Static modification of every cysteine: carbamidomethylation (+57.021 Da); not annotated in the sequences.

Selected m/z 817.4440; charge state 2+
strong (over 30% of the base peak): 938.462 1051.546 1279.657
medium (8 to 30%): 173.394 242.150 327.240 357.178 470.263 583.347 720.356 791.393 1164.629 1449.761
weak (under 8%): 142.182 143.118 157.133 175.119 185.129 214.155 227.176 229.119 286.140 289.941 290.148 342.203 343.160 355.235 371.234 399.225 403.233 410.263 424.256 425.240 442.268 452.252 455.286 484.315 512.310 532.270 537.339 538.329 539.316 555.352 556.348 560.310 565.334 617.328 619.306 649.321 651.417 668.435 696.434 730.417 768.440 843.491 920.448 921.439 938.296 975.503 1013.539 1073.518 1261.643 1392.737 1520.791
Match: IAGIDLIFATSEIDR (99%)
Theoretical neutral mass: 1632.8723 Da | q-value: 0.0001 | Protein's organism: Ferrimicrobium acidiphilum | Precursor neutral mass: 1632.873 Da | Order taken from the database: none
Fragment annotation:
y_8: 938.462
y_11: 1279.657
y_9: 1051.546
y_7: 791.393
b_5: 470.263
y_10: 1164.629
b_6: 583.347
y_6: 720.356
b_3: 242.150
y_13: 1449.761
a_4: 327.240
int. AGID: 357.178
a_6: 555.352
b_2: 185.129
y_1: 175.119
a_5: 442.268
y_5: 619.306
int. GIDL: 399.225
int. GID: 286.140
a_2: 157.133
b_5-H2O: 452.252
int. IDL: 342.203
y_14: 1520.791
y_8-H2O: 920.448
y_12: 1392.737
a_7: 668.435
b_4: 355.235
y_8-NH3: 921.439
y_3: 403.233
b_6-H2O: 565.334
b_7: 696.434
int. ID: 229.119
y_4: 532.270
y_11-H2O: 1261.643
int. IDLI: 455.286
a_3: 214.155
y_2: 290.148
int. LI: 227.176

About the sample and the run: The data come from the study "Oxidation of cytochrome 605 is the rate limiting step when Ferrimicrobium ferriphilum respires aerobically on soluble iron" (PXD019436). The material is from Ferrimicrobium acidiphilum DSM 19497. Recorded for this sample: run type: fraction series; strain: DSM 19497; material: cells; fraction: basic reverse phase fraction 02. Digestion enzyme: trypsin. Fragmentation was carried out by HCD, with Orbitrap Fusion as the instrument.